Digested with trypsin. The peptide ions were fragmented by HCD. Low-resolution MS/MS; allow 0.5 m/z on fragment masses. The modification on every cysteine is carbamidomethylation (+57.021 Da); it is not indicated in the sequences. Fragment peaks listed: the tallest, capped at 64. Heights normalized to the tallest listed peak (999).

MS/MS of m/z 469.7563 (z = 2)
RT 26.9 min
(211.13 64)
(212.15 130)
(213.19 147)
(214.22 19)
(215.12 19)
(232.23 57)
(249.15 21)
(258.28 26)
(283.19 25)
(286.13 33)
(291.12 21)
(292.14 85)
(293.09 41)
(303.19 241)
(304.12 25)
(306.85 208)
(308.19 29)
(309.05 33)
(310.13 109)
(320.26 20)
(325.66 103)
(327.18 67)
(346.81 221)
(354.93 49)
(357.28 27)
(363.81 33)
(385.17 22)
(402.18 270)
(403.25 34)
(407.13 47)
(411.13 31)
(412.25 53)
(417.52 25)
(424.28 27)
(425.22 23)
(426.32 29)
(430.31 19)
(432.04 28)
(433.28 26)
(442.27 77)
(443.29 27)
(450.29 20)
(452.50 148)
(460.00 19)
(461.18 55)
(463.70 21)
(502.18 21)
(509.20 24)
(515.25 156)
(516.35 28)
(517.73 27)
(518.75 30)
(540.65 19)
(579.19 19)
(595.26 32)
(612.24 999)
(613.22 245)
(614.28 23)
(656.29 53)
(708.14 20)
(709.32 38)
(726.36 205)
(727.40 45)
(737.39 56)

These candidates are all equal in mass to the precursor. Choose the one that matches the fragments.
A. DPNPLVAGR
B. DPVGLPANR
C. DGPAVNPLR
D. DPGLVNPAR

A (DPNPLVAGR). Matched fragment ions of the b and y series: 13 for A, 6 for B, 2 for C and 4 for D.

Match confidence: very strong
Peak identities:
612.24	y6
402.18	y4
613.22	y6 isotope
303.19	y3
306.85	y6^2
726.36	y7
515.25	y5
213.19	b2
310.13	b3-NH3
327.18	b3
232.23	y2
407.13	b4-NH3
727.40	y7 isotope
403.25	y4 isotope
309.05	b3-H2O
286.13	y3-NH3
516.35	y5 isotope
424.28	b4
385.17	y4-NH3